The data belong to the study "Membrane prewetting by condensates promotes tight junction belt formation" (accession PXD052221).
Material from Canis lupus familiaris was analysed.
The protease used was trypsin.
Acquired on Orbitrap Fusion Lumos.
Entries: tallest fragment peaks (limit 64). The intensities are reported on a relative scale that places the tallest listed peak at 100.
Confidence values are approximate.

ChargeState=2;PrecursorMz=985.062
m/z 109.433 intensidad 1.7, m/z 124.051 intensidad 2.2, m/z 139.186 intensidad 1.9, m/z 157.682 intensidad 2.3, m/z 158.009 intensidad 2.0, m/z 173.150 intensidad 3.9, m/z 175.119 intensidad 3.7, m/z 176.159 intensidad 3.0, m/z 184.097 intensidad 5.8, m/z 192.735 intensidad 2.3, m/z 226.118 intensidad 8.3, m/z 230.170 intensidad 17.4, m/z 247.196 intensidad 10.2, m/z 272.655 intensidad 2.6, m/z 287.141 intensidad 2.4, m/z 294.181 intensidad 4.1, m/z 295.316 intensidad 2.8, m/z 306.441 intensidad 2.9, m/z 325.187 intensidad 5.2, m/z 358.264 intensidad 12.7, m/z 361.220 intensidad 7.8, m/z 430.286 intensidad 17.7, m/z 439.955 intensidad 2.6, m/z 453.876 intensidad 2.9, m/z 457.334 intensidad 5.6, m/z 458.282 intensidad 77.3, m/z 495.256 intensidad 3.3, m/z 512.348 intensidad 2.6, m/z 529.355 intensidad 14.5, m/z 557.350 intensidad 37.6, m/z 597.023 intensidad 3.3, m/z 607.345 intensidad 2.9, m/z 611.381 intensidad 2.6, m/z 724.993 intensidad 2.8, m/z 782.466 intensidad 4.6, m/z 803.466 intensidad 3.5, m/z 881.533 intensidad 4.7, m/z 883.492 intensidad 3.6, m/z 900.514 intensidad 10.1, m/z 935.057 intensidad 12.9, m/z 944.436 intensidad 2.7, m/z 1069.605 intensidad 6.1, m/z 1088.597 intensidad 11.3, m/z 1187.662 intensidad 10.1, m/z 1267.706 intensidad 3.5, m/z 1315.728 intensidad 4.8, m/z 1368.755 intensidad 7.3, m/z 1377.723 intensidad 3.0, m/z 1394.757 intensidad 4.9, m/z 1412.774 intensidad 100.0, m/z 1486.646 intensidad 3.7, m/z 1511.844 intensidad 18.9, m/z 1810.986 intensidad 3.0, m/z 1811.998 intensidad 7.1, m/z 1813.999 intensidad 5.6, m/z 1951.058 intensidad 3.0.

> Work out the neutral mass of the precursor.
Using (m/z − 1.00728) × 2, the mass is 1968.109 Da.

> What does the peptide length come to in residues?
The peptide has 15 residues.

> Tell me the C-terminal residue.
Arginine [R].

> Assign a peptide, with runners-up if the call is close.
(tmt)-K(succ)VPQVSTPTLVEVSR
Estimated probability: 90%
Other possibilities: none close

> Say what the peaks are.
175.119 → y1
361.220 → y3
803.466 → y7
900.514 → y8
1088.597 → y10
1187.662 → y11
1315.728 → y12
1412.774 → y13
1511.844 → y14
458.282 → b1
557.350 → b2
782.466 → b4
881.533 → b5
1069.605 → b7
1267.706 → b9
883.492 → y8-NH3
1394.757 → y13-H2O
430.286 → a1
529.355 → a2
226.118 → internal PQ
325.187 → internal VPQ
230.170 → cleaved tag

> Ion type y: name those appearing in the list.
y1, y3, y7, y8, y10, y11, y12, y13 and y14.

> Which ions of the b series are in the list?
b1, b2, b4, b5, b7 and b9.

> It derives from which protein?
Albumin (ALB, P02769, Bos taurus), residues 437 to 451; number of other genes with the same peptide: 1.

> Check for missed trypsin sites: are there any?
The peptide contains none.